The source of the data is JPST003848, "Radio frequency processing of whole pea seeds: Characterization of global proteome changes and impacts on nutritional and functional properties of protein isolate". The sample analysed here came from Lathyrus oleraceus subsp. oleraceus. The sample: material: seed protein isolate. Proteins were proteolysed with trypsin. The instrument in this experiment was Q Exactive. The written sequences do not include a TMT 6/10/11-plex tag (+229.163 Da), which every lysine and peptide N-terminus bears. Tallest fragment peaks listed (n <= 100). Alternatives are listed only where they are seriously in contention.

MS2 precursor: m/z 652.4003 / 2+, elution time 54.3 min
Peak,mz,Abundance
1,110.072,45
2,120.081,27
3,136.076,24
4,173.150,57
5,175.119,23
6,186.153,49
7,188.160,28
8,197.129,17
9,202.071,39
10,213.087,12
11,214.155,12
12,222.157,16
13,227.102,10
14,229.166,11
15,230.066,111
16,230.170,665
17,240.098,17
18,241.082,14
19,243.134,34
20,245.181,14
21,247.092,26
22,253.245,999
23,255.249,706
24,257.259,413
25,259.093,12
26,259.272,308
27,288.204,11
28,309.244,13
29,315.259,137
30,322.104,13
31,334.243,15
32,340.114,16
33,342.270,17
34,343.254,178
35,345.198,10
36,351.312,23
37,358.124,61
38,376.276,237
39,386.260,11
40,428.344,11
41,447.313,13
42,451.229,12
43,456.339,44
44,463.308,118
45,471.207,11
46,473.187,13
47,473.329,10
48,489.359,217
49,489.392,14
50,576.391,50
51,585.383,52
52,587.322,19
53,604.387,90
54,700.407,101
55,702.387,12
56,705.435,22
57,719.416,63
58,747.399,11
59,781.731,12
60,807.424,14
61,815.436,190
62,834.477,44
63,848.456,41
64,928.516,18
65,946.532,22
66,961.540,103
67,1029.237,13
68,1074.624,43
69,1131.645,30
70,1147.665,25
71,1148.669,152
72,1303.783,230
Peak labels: 230.170 intact tag, 315.259 a(1), 343.254 b(1), 376.276 y(1), 428.344 a(2), 456.339 b(2), 473.187 internal LEDD, 489.359 y(2), 585.383 b(3), 604.387 y(3), 700.407 b(4), 702.387 y(4)-NH3, 719.416 y(4), 815.436 b(5), 848.456 y(5), 928.516 b(6), 961.540 y(6), 1303.783 parent
Peptide call: ILEDDLK (leaning) / ILEDDIK (doubtful)
These differ only by I and L, which have the same mass.
Measured neutral mass: 1302.786 Da